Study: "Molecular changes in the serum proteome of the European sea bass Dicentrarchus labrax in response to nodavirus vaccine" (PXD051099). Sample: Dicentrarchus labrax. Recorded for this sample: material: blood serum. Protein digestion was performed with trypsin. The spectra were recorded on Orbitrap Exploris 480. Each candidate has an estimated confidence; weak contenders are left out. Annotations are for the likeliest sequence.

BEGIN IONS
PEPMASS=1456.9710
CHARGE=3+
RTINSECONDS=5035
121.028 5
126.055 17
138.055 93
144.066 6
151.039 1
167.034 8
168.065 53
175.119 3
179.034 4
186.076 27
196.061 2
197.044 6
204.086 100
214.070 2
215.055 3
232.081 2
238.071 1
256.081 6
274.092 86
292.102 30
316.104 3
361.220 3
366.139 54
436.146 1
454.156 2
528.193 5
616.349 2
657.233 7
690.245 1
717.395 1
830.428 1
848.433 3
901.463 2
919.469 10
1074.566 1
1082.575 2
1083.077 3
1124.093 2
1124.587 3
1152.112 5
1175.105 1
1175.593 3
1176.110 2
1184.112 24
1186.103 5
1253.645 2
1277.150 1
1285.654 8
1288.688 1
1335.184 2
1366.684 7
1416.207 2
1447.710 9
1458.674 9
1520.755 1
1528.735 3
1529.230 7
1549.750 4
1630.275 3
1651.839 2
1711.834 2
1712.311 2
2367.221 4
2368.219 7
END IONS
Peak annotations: 175.12 (y1 +R), 361.22 (y3 +SV), 616.35 (b5), 717.40 (b6 +T), 848.43 (b7 +M), 919.47 (b8 +A), 830.43 (b7-H2O), 901.46 (b8-H2O), 138.06 (ox HexNAc fragment), 144.07 (ox HexNAc fragment), 168.07 (ox HexNAc-2H2O), 186.08 (ox HexNAc-H2O), 204.09 (ox HexNAc), 274.09 (ox NeuAc-H2O), 292.10 (ox NeuAc), 366.14 (ox HexHexNAc), 528.19 (ox Hex2HexNAc), 657.23 (ox HexHexNAcNeuAc), 1082.58 (Y0++), 1184.11 (Y1++), 1285.65 (Y2++), 1366.68 (Y3++), 1447.71 (Y4++), 1528.74 (Y5++), 2367.22 (Y1), 1083.08 (Y0++ isotope), 1529.23 (Y5++ isotope), 2368.22 (Y1 isotope)
Proposed peptide: KTLSWTMAPSALGVM[Oxidation]N[Glycan:HexNAc4Hex5NeuAc2]VSVR
Match confidence: 90%
Lower-ranked matches: none found
Modifications: oxidation on M15 and an N-glycan of composition HexNAc4Hex5NeuAc2 on N16
Error: +0.2 ppm
Share of listed intensity explained: 82%
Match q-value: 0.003
Residues whose order the peaks leave open: K1-W5, P9-V17, S18-V19